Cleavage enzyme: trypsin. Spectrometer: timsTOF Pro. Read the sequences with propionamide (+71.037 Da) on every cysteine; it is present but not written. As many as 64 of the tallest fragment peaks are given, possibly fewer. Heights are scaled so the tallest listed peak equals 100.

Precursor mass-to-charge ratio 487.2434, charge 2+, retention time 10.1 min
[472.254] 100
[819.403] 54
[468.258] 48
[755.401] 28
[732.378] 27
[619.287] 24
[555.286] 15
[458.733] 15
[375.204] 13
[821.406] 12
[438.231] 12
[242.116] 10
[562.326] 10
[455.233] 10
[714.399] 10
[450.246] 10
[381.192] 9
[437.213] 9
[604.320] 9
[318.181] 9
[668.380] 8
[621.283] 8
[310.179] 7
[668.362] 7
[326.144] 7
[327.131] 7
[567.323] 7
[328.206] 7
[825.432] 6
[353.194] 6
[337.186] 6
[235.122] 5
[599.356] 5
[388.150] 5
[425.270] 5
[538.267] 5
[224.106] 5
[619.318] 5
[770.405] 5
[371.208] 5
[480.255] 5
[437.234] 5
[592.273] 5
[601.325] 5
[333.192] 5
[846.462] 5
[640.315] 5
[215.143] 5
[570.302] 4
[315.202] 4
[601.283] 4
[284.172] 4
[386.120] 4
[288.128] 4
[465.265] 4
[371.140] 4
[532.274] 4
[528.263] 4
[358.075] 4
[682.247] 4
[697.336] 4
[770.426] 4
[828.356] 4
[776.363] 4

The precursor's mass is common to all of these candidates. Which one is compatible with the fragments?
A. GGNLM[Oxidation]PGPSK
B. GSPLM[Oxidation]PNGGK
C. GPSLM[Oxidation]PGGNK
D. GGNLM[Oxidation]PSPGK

C (GPSLM[Oxidation]PGGNK). b and y ions matched in the spectrum: 1 for A, 6 for B, 8 for C and 1 for D.

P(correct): 98%
Annotation: {"472.254": "y5", "819.403": "y8", "732.378": "y7", "619.287": "y6", "458.733": "y9^2", "375.204": "y4", "242.116": "b3", "455.233": "y5-17", "318.181": "y3", "668.380": "y7-64", "337.186": "b4-18", "224.106": "b3-18"}